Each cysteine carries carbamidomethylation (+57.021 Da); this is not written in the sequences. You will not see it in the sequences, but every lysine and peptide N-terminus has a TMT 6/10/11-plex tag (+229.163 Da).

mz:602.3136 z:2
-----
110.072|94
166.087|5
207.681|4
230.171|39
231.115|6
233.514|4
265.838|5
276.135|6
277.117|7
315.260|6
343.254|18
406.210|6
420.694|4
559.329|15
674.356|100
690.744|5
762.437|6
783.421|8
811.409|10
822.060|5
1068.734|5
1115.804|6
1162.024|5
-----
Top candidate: LTDDHVQF
Probability correct: 98%
Modifications: only the fixed ones
Chemical formula: C51[13C]4H83N12[15N]O17
Error: -0.7 ppm
Intensity explained: 85%
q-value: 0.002
Protein: Mitogen-activated protein kinase 14 (MAPK14, Q16539)
Protein positions: 122-129
Measured neutral mass: 1202.613 Da
Termini: one end was not made by the enzyme
Order not fixed by the main ion series: T2-D3, V6-Q7
Matched peaks:
mz,ion
166.087,y(1) +F
343.254,b(1) +L
559.329,b(3) +TD
674.356,b(4) +D
811.409,b(5) +H
406.210,b(5)^2+
276.135,y(2)-H2O
277.117,y(2)-NH3
315.260,a(1)
783.421,a(5)
110.072,imm(H)
230.171,tag ion

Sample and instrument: Species: Homo sapiens. The sample: material: lysate mix of HEK293, K-562, HepG2 cells and placenta; method: kinobeads pull-down, TMT labelled. Protease used: trypsin.